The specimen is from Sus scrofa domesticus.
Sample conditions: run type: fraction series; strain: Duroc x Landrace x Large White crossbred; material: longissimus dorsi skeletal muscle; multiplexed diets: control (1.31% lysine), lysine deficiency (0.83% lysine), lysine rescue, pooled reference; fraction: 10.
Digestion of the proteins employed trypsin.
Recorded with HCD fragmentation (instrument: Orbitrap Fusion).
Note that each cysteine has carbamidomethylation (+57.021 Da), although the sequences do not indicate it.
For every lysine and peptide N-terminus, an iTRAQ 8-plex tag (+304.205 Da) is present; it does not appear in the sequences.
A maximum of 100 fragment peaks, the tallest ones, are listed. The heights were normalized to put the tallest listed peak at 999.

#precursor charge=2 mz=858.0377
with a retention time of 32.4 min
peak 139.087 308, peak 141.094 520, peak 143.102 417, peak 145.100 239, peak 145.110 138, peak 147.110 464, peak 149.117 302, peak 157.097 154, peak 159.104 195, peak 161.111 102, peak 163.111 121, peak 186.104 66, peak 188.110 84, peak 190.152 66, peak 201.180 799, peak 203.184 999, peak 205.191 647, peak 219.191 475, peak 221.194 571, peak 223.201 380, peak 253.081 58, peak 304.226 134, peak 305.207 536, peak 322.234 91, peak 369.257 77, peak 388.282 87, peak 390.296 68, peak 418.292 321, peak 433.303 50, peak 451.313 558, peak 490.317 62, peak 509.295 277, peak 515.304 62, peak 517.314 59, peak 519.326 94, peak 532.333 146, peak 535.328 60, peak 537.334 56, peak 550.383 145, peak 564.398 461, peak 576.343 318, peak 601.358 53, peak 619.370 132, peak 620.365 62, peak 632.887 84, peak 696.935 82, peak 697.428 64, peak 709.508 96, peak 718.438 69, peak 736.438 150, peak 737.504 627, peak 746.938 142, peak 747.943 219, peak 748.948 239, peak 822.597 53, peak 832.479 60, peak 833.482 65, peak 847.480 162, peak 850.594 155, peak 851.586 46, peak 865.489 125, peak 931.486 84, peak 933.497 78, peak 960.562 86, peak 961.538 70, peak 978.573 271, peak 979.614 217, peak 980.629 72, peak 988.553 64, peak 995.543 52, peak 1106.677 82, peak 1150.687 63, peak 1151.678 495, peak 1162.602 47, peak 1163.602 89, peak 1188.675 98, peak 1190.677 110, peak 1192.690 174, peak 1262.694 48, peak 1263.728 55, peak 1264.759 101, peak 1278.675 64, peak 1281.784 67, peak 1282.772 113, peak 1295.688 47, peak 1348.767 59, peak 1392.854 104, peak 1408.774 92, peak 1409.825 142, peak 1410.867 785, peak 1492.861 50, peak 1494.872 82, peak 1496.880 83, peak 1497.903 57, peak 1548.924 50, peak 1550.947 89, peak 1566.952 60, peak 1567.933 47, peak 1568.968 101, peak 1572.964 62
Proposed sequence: KLEGDLK, 30%; alternatively KLEGDIK, 30%; alternatively KIEGDLK, 30%
Observed mass: 1714.061 Da
Fragment ions (top candidate):
737.504 b1
451.313 y1
1151.678 b5
564.398 y2
576.343 b5^2+
978.573 y6
979.614 b3
847.480 y5-H2O
850.594 b2
736.438 y4
865.489 y5
1264.759 b6
709.508 a1
960.562 y6-H2O
632.887 b6^2+
961.538 y6-NH3
718.438 y4-H2O
822.597 a2
433.303 y1-H2O